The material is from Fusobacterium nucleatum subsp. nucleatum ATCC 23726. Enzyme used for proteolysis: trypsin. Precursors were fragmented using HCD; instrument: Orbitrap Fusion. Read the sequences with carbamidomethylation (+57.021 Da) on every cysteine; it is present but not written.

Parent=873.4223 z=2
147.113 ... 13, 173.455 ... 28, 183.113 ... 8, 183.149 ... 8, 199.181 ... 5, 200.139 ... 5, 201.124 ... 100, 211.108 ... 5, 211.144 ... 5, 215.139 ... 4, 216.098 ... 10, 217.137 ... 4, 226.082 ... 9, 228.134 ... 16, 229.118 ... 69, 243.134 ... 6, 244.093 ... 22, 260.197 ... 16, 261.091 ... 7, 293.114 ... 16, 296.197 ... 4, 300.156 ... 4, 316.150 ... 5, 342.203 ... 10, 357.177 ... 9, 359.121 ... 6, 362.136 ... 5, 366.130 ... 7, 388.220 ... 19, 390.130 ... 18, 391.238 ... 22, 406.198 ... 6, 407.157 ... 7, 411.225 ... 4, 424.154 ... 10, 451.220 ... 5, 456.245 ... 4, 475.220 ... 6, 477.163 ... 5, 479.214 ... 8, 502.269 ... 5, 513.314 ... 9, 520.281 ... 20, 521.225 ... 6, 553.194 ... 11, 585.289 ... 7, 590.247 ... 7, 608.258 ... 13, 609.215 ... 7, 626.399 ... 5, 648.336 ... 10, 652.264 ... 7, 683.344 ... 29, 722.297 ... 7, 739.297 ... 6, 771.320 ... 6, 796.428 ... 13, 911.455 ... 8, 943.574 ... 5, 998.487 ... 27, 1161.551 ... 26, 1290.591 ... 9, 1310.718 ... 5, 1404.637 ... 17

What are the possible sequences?
DLINEYSDIYEMLK 99%

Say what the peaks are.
{"201.12": "a2", "229.12": "b2", "683.34": "y5", "998.49": "y8", "1161.55": "y9", "391.24": "y3", "244.09": "NE internal", "520.28": "y4", "1404.64": "y11", "228.13": "IN internal", "293.11": "EY internal", "260.20": "y2", "796.43": "y6", "147.11": "y1", "342.20": "b3", "424.15": "YEM internal", "216.10": "NE-CO internal", "357.18": "INE internal", "226.08": "NE-H2O internal", "1290.59": "y10", "479.21": "YSDI internal", "911.46": "y7", "407.16": "NEY internal", "585.29": "b5", "261.09": "EM internal", "366.13": "YSD internal", "406.20": "IYE internal", "521.23": "DIYE internal", "316.15": "SDI internal", "211.11": "b2-H2O", "502.27": "y4-H2O", "200.14": "IN-CO internal", "456.25": "b4"}

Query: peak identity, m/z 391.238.
m/z 391.238 is assigned as y3, that is, the last 3 residues (MLK), charge 1+.

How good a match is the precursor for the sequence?
The mass error is +4.1 ppm, as the calculated m/z is 873.4188.

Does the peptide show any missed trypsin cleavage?
None were missed.

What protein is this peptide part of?
Ribonuclease R (rnr, D5RAL6), residues 379 to 392.